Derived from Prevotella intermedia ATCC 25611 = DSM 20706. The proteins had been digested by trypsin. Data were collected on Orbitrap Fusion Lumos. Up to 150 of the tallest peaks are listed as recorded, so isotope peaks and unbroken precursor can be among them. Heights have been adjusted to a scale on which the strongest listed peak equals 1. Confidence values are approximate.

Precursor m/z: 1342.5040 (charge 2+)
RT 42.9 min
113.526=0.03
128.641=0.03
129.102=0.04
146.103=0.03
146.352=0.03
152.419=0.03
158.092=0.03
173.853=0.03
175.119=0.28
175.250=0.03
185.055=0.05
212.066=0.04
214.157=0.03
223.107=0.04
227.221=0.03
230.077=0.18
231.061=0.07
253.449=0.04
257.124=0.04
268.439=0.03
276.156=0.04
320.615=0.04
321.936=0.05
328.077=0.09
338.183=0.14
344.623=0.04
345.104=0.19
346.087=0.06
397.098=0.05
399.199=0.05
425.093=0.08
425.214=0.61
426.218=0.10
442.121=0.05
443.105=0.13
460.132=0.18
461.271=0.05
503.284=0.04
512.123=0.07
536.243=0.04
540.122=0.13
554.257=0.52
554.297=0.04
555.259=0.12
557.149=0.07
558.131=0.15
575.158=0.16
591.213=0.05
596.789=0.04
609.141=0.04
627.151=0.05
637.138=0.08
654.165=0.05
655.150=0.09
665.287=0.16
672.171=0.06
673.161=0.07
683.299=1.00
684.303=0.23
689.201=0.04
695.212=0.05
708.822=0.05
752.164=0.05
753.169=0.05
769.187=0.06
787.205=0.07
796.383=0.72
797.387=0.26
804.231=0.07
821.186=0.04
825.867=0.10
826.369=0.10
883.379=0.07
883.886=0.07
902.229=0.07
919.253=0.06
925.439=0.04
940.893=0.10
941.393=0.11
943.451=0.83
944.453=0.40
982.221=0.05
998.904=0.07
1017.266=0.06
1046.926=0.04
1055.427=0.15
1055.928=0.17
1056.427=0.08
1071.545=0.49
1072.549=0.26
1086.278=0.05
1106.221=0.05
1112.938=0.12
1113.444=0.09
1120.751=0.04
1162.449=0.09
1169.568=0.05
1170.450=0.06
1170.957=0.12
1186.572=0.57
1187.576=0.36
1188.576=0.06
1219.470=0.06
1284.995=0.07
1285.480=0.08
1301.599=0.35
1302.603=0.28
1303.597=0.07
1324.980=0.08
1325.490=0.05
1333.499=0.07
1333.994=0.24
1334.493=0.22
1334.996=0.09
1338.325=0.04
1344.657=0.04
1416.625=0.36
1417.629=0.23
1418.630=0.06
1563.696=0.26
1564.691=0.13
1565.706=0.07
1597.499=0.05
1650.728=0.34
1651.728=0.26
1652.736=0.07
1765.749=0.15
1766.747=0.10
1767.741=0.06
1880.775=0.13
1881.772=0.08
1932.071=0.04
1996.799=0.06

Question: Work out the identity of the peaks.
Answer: 175.119 (y1 +R) | 338.183 (y2 +Y) | 425.214 (y3 +S) | 554.257 (y4 +E) | 683.299 (y5 +E) | 796.383 (y6 +I) | 943.451 (y7 +F) | 1071.545 (y8 +K) | 1186.572 (y9 +D) | 1301.599 (y10 +D) | 1416.625 (y11 +D) | 708.822 (y11^2+) | 1563.696 (y12 +F) | 1650.728 (y13 +S) | 825.867 (y13^2+) | 1765.749 (y14 +D) | 883.379 (y14^2+) | 1880.775 (y15 +D) | 940.893 (y15^2+) | 1055.427 (y17^2+ +ND) | 1112.938 (y18^2+ +D) | 1170.450 (y19^2+ +D) | 1284.995 (y21^2+ +ND) | 230.077 (b2 +DN) | 345.104 (b3 +D) | 460.132 (b4 +D) | 575.158 (b5 +D) | 689.201 (b6 +N) | 804.231 (b7 +D) | 919.253 (b8 +D) | 158.092 (y1-NH3) | 536.243 (y4-H2O) | 665.287 (y5-H2O) | 925.439 (y7-H2O) | 212.066 (b2-H2O) | 328.077 (b3-NH3) | 442.121 (b4-H2O) | 443.105 (b4-NH3) | 557.149 (b5-H2O) | 558.131 (b5-NH3) | 672.171 (b6-NH3) | 787.205 (b7-NH3) | 902.229 (b8-NH3) | 1333.499 (precursor-H2O^2+) | 1333.994 (precursor-NH3^2+) | 231.061 (int. DD) | 346.087 (int. DDD) | 426.218 (y3 iso1) | 555.259 (y4 iso1) | 684.303 (y5 iso1) | 797.387 (y6 iso1) | 826.369 (y13^2+ iso1) | 883.886 (y14^2+ iso1) | 941.393 (y15^2+ iso1) | 944.453 (y7 iso1) | 1055.928 (y17^2+ iso1) | 1056.427 (y17^2+ iso2) | 1072.549 (y8 iso1) | 1113.444 (y18^2+ iso1) | 1170.957 (y19^2+ iso1) | 1187.576 (y9 iso1) | 1188.576 (y9 iso2) | 1302.603 (y10 iso1) | 1303.597 (y10 iso2) | 1334.493 (precursor-NH3^2+ iso1) | 1334.996 (precursor-NH3^2+ iso2) | 1417.629 (y11 iso1) | 1418.630 (y11 iso2) | 1564.691 (y12 iso1) | 1565.706 (y12 iso2) | 1651.728 (y13 iso1) | 1652.736 (y13 iso2) | 1766.747 (y14 iso1) | 1767.741 (y14 iso2) | 1881.772 (y15 iso1)

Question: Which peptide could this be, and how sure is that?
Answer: DNDDDNDDDSFDDDKFIEESYR
Confidence: confident, 99%

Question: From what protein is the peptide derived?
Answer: Uncharacterized protein (CLI71_07915, A0A2A6EDJ9), residues 227 to 248 (shared; other genes: 9).